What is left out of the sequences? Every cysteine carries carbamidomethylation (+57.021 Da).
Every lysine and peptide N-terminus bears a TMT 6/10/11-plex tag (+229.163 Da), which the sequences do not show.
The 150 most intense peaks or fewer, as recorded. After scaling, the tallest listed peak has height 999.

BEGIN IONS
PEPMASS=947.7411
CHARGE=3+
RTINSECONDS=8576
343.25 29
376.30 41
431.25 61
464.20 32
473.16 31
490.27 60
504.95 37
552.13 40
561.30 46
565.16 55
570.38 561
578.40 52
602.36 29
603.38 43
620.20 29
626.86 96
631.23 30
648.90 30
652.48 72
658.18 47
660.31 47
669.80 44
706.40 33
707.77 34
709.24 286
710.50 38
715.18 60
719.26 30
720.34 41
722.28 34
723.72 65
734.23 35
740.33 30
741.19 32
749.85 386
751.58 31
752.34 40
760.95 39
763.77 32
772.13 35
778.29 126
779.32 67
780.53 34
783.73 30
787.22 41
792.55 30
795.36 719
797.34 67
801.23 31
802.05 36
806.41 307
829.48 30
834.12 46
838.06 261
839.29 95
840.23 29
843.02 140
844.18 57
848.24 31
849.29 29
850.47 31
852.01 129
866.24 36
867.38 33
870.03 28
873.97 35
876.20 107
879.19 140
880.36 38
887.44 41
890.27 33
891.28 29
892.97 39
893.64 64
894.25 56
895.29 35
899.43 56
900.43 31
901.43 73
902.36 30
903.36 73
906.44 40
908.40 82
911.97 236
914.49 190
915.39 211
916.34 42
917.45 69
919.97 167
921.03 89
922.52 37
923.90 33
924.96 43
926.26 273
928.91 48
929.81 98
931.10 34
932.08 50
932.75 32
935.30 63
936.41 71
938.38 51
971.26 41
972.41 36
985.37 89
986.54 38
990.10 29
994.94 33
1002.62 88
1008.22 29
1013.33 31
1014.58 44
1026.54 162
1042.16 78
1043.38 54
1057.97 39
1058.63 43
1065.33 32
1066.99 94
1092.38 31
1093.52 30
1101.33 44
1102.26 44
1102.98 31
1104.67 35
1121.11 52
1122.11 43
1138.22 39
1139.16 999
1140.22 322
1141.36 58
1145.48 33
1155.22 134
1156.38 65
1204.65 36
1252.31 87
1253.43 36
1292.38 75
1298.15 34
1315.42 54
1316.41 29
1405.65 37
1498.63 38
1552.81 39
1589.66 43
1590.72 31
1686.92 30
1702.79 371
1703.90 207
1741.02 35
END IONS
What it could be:
1. QTGDFTFECNCLPGFEGSTCER - 0.99
Precursor error: -1.0 ppm
Explained intensity: 43%
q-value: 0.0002
Protein: Neurogenic locus notch homolog protein 2 (NOTCH2, Q04721)
Protein's organism: Homo sapiens
Neutral mass: 2840.201 Da
Ions assigned: y(4) 565.16; y(10)++ 570.38; y(11)++ 626.86; b(4) 631.23; y(6) 709.24; b(5) 778.29; b(5) M+1 779.32; b(11)++ 795.36; y(7) 838.06; b(12)++ 852.01; b(6) 879.19; b(6) M+1 880.36; y(15)++ 908.40; b(14)-H2O++ 919.97; y(8) 985.37; y(8) M+1 986.54; b(15)++ 1002.62; b(7) 1026.54; b(16)++ 1066.99; y(10) or b(18)++ 1139.16; b(8) 1155.22; b(8) M+1 1156.38; y(11) 1252.31; y(11) M+1 1253.43; b(9) 1315.42; b(9) M+1 1316.41; b(12) 1702.79; b(12) M+1 1703.90

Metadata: Organism(s): Homo sapiens. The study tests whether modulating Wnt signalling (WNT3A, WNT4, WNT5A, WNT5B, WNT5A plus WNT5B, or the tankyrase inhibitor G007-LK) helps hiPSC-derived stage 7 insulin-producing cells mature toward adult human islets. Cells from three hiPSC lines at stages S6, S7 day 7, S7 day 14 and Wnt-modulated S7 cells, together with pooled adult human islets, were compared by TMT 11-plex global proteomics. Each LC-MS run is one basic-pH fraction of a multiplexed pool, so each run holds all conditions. Conditions of this sample: run type: fraction series; material: hiPSC-derived pancreatic endocrine cells and adult pancreatic islets (mixed in TMT pool); extract: basic pH reversed-phase peptide fraction. Enzymatic digestion was performed using trypsin. The mass spectrometer used was Orbitrap Fusion, with CID as the fragmentation method. Low-resolution MS/MS; allow 0.5 m/z on fragment masses.